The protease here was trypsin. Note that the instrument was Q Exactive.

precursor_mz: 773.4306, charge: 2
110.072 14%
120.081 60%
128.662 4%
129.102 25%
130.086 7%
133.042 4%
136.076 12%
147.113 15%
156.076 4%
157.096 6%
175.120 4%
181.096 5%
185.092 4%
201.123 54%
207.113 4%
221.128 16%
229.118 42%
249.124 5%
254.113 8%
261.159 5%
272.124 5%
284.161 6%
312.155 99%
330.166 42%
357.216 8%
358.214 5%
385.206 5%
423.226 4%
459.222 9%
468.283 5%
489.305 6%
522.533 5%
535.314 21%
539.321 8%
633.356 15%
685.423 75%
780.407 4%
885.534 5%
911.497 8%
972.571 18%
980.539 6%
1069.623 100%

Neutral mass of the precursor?
The calculation (m/z − 1.00728) × 2 returns 1544.847 Da.

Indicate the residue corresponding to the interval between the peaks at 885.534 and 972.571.
Delta = 87.037; match: serine (S) (residue mass 87.032).

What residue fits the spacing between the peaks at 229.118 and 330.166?
The spacing of 101.048 matches threonine (T), whose residue mass is 101.048.

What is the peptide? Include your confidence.
DLTFPSSIPVSLAAK [0.99]

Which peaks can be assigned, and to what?
y1 +K: 147.11
y5: 489.31
y7 +PV: 685.42
y9 +SI: 885.53
y10 +S: 972.57
y11 +P: 1069.62
y11^2: 535.31
b2 +DL: 229.12
b3 +T: 330.17
y1-H2O: 129.10
y1-NH3: 130.09
b3-H2O: 312.16
b4-H2O: 459.22
a2: 201.12
int. PS-CO: 157.10
int. PS: 185.09
int. TF-CO: 221.13
int. TF: 249.12
int. PSS-H2O: 254.11
int. PSS: 272.12
int. PVS: 284.16
int. PSSI: 385.21
int. PVSLA: 468.28
int. PVSLAA: 539.32
imm(F): 120.08

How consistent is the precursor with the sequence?
Compared with the calculated m/z (773.4298), the error amounts to +1.1 ppm.

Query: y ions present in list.
y1, y5, y7, y9, y10 and y11.

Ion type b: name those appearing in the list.
b2 and b3.